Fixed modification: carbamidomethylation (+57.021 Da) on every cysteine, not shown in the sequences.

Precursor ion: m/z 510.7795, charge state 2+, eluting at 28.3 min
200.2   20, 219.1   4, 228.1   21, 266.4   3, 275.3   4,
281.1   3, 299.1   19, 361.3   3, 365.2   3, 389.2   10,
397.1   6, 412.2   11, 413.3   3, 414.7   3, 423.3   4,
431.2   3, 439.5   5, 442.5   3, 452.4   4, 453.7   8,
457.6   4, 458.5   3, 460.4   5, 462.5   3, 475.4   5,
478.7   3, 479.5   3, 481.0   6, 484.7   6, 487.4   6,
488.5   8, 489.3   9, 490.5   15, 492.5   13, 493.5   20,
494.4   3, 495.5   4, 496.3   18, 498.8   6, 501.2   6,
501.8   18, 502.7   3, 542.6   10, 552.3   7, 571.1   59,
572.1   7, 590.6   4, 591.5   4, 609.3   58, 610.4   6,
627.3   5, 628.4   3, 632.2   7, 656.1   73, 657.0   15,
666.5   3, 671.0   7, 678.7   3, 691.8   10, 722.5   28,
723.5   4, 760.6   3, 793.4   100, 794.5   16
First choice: NIALGYVDR (almost certain)
Modified residues: none
Formula: C45H73N13O14
Theoretical neutral mass: 1019.5400 Da
Mass error: +4.4 ppm
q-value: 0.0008
Organism: Trypanosoma brucei
Order taken from the database: N1-I2, V7-R9
Annotation: a2 (200.2) | b2 (228.1) | b3-H2O (281.1) | b3 (299.1) | y3 (389.2) | b4 (412.2) | b4 13C (413.3) | precursor-H2O++ (501.8) | y4 (552.3) | y5 (609.3) | y5 13C (610.4) | y6 (722.5) | y6 13C (723.5) | y7 (793.4) | y7 13C (794.5)

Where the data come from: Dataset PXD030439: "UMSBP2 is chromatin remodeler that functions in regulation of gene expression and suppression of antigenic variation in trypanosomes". The sample was prepared from Trypanosoma brucei. Sample details: material: cell lysate; treatment: affinity pull-down with TbUMSBP2 bait; extract: high-salt eluate, SDS-PAGE gel band, tryptic digest. The enzyme used for digestion was trypsin. Which instrument and fragmentation? LTQ Orbitrap and CID. Fragment m/z values are accurate only to about 0.5.